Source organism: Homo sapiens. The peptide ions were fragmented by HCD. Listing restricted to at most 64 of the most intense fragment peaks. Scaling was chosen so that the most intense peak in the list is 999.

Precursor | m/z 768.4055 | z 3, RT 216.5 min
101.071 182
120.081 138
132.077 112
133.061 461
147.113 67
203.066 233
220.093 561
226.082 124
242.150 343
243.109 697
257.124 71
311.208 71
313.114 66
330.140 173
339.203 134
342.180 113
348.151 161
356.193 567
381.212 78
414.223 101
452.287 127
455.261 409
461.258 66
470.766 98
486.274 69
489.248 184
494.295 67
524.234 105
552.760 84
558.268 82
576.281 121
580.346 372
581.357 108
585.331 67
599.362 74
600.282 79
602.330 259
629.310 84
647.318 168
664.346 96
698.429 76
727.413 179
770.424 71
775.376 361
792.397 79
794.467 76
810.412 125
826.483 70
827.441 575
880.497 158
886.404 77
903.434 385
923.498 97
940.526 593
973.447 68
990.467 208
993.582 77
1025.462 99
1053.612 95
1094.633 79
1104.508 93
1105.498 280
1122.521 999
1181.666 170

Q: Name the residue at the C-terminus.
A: It is asparagine (N).

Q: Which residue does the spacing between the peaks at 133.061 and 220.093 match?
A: Between the peaks lies a gap of 87.032, matching serine (S), for which the residue mass is 87.032.

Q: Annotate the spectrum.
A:
133.061 → y1 +N
220.093 → y2 +S
348.151 → y3 +Q
1025.462 → y9
1122.521 → y10 +P
243.109 → b2 +NQ
356.193 → b3 +I
455.261 → b4 +V
602.330 → b5 +F
770.424 → b7 +PA
827.441 → b8 +G
940.526 → b9 +I
1053.612 → b10 +L
1181.666 → b11 +Q
203.066 → y2-NH3
330.140 → y3-H2O
1104.508 → y10-H2O
1105.498 → y10-NH3
226.082 → b2-NH3
810.412 → b8-NH3
923.498 → b9-NH3
242.150 → internal QI
257.124 → internal QQ
339.203 → internal LQP
342.180 → internal PPF
452.287 → internal ILQP
489.248 → internal PPFF
576.281 → internal PPFFS
580.346 → internal PAGILQ
647.318 → internal PPFFSA
101.071 → Q immonium
120.081 → F immonium

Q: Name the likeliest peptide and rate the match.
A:
1. NQIVFPAGILQPPFFSAQQSN, probability 90%